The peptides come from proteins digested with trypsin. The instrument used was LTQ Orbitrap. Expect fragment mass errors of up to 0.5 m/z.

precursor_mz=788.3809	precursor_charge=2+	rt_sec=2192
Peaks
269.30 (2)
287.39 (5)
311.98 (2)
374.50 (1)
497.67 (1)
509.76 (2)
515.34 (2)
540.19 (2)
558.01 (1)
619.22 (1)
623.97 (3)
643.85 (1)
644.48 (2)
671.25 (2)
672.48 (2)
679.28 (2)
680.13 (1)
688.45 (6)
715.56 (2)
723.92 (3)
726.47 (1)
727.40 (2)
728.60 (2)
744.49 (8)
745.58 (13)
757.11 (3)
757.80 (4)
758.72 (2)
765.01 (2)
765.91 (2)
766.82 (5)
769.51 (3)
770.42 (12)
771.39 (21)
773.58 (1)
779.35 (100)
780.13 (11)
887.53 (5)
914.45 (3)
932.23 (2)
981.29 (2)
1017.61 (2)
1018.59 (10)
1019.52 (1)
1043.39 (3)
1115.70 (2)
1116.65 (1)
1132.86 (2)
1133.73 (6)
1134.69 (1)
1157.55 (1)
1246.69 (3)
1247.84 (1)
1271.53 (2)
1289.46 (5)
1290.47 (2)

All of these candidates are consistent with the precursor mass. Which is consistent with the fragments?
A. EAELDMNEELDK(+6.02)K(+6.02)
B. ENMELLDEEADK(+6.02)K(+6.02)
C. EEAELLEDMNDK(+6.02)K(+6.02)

EAELDMNEELDK(+6.02)K(+6.02), listed as A. Tally of matched b and y ions: 15 for A, 3 for B and 5 for C.

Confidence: 99%
Matched peaks: 779.35 = prec-H2O++ | 1018.59 = y8 | 688.45 = y11++ | 1133.73 = y9 | 887.53 = y7 | 1289.46 = b11 | 287.39 = y2 | 914.45 = b8-H2O | 723.92 = y12++ | 623.97 = y10++ | 1043.39 = b9-H2O | 1246.69 = y10 | 540.19 = b5-H2O | 1271.53 = b11-H2O | 644.48 = y5 | 515.34 = y4 | 1290.47 = b11 iso1 | 1134.69 = y9 iso1 | 1247.84 = y10 iso1 | 1019.52 = y8 iso1